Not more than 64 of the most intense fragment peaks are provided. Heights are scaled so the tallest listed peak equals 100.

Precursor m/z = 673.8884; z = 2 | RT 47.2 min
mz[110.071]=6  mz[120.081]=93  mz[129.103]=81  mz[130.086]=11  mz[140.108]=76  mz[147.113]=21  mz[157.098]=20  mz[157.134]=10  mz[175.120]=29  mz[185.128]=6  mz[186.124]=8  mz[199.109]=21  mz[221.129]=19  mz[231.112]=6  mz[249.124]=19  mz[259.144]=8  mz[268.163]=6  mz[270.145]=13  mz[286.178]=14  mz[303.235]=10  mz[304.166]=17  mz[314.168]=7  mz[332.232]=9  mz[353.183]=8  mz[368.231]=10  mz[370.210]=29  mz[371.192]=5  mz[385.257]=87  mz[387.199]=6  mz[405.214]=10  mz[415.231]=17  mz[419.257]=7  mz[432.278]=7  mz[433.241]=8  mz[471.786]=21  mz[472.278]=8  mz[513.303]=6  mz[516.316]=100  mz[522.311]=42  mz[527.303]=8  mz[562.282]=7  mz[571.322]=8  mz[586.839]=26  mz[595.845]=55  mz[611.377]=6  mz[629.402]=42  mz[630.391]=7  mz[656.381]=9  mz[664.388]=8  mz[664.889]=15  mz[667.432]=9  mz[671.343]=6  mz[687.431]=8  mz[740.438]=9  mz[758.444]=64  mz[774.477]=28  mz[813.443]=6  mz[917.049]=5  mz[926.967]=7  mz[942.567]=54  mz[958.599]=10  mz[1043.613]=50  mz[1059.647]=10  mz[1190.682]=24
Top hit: GVFTK[Propionyl]ELPSGKK (prob. 0.90)
Chemical formula: C62H103N15O18 | Calculated mass: 1345.7606 Da | Precursor error: +1.3 ppm | Matched intensity: 64% | Cleavages seen: 8 of 11 | Protein: Peroxiredoxin-6 (PRDX6, P30041) | Species: Homo sapiens
Fragment ions: Imm-F at 120.081, a2 at 129.103, y1-NH3 at 130.086, y1 at 147.113, b2 at 157.098, internal GK at 186.124, internal FT-CO at 221.129, internal FT-H2O at 231.112, internal FT at 249.124, internal TK[Propionyl] at 286.178, b3 at 304.166, y3 at 332.232, internal PSGK at 370.210, b4 at 405.214, y8(2+) at 471.786, y9-H2O(2+) at 513.303, y5 at 516.316, y9(2+) at 522.311, b5-H2O at 571.322, y10-H2O(2+) at 586.839, y10(2+) at 595.845, y6 at 629.402, prec-H2O(2+) at 664.889, y7-H2O at 740.438, y7 at 758.444, y8 at 942.567, y9 at 1043.613, y10 at 1190.682

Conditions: The biological source of the sample is Homo sapiens. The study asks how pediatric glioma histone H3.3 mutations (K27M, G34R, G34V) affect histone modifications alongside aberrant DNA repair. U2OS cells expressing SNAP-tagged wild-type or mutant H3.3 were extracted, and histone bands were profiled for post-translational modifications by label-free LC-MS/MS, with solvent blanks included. The sample: strain: U2OS; material: cells (histone gel bands from total extract). Peptides were generated by digestion with trypsin. For these measurements the instrument was Q Exactive HF and fragmentation was done by HCD.